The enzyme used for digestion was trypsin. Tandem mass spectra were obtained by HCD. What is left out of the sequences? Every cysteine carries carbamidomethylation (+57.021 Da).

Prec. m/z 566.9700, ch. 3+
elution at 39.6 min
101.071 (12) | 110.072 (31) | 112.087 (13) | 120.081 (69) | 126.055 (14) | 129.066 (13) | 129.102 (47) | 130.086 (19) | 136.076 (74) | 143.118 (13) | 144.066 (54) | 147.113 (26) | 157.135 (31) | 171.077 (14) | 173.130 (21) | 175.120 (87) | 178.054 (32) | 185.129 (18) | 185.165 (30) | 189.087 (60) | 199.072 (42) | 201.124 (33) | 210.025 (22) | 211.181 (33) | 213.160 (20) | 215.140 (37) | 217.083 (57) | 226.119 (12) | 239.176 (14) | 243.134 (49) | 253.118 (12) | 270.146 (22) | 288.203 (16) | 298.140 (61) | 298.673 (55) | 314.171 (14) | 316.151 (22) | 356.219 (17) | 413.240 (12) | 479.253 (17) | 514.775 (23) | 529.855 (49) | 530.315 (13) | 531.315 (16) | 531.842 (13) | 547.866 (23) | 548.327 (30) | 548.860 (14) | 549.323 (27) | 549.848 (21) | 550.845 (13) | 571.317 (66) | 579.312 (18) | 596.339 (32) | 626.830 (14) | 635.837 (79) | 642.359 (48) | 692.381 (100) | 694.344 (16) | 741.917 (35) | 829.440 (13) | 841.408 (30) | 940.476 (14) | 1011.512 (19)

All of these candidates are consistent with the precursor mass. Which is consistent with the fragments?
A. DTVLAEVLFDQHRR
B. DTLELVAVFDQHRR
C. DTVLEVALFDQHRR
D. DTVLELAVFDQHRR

D (DTVLELAVFDQHRR). For the b and y ions, the match counts are 8 for A, 7 for B, 9 for C and 11 for D.

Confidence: 0.99
Fragment matches: 175.120 y1, 596.339 y4, 298.673 y4^2+, 479.253 y7^2+, 514.775 y8^2+, 571.317 y9^2+, 635.837 y10^2+, 692.381 y11^2+, 741.917 y12^2+, 217.083 b2, 316.151 b3, 579.312 y4-NH3, 694.344 y5-NH3, 841.408 y6-NH3, 940.476 y7-NH3, 1011.512 y8-NH3, 626.830 y10-H2O^2+, 199.072 b2-H2O, 298.140 b3-H2O, 189.087 a2, 157.135 int. LA-CO, 173.130 int. TV-CO, 185.129 int. LA, 185.165 int. VL-CO, 201.124 int. TV, 213.160 int. VL, 215.140 int. LE-CO, 243.134 int. LE, 314.171 int. ELA, 356.219 int. LEL, 413.240 int. ELAV, 101.071 imm. Q, 110.072 imm. H, 112.087 imm. R-NH3, 120.081 imm. F